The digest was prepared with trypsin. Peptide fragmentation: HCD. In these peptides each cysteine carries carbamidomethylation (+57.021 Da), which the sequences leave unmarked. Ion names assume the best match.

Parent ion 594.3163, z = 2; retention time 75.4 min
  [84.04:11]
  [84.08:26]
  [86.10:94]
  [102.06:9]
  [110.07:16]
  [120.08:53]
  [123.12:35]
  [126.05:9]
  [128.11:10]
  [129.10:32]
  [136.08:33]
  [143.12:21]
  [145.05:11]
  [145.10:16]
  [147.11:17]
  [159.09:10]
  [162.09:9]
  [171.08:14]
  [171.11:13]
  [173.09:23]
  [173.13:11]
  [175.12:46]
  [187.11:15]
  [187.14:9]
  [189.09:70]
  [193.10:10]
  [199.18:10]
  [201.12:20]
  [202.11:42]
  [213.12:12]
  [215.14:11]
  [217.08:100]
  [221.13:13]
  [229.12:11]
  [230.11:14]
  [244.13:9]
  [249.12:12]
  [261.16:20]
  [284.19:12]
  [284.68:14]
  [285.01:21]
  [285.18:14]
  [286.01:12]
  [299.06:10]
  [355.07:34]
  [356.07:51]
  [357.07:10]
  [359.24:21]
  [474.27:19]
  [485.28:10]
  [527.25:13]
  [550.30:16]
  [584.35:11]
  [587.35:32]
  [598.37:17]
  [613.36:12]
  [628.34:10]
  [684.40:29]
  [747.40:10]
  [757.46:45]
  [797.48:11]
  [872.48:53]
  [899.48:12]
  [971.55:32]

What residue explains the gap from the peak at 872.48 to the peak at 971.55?
Between the peaks lies a gap of 99.07, matching valine (V), for which the residue mass is 99.07.

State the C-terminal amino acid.
Arginine, i.e. R.

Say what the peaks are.
imm. E-H2O at 84.04; imm. L/I at 86.10; imm. E at 102.06; y1 at 175.12; a2 at 189.09; b2 at 217.08; y3 at 359.24; y4 at 474.27; y5 at 587.35; y7 at 757.46; y8 at 872.48; y9 at 971.55

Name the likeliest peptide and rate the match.
SEVDGLLDLAR (0.99)

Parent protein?
Dehydrodolichyl diphosphate synthase complex subunit Dhdds (Dhdds, Q99KU1), residues 88 to 98.

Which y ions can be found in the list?
y1, y3, y4, y5, y7, y8 and y9.

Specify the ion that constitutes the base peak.
You are looking at b2 at m/z 217.08, which corresponds to the first 2 residues (SE), charge 1+.

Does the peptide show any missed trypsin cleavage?
No site was missed.